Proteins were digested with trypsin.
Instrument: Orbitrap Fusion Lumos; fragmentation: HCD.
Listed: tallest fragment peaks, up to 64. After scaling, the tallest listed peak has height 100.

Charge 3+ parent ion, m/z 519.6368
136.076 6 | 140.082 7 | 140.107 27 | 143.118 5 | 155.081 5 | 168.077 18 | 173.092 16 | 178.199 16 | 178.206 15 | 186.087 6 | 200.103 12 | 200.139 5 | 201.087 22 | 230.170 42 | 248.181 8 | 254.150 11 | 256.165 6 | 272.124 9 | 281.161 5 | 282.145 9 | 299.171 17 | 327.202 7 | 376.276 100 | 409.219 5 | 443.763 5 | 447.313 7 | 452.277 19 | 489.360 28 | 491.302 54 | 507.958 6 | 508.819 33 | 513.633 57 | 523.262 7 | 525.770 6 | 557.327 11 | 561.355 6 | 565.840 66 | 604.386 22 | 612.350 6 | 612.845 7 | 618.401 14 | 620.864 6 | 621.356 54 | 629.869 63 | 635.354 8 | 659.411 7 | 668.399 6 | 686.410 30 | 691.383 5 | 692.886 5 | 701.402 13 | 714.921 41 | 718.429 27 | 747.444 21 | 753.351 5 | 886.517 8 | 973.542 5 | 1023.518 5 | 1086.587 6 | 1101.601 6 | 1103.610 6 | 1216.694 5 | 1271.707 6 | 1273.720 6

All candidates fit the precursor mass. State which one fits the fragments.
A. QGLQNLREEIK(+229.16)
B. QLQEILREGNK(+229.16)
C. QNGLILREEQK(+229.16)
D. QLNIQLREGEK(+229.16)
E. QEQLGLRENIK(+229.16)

A
Matches among the b and y ions: 12 for A, 2 for B, 2 for C, 3 for D and 3 for E.

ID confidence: 0.99
Annotation: b_2-H2O (168.077); b_2 (186.087); intact tag (230.170); b_3-H2O (281.161); b_3-NH3 (282.145); b_3 (299.171); y_1 (376.276); b_4-H2O (409.219); y_5-NH3^2 (443.763); y_5^2 (452.277); y_2 (489.360); y_6^2 (508.819); prec-H2O^3 (513.633); b_5-H2O (523.262); b_9-H2O^2 (525.770); y_7-NH3^2 (557.327); y_7^2 (565.840); y_3 (618.401); y_8-H2O^2 (620.864); y_8-NH3^2 (621.356); y_8^2 (629.869); y_9^2 (686.410); y_10^2 (714.921); y_4 (747.444); y_5-NH3 (886.517)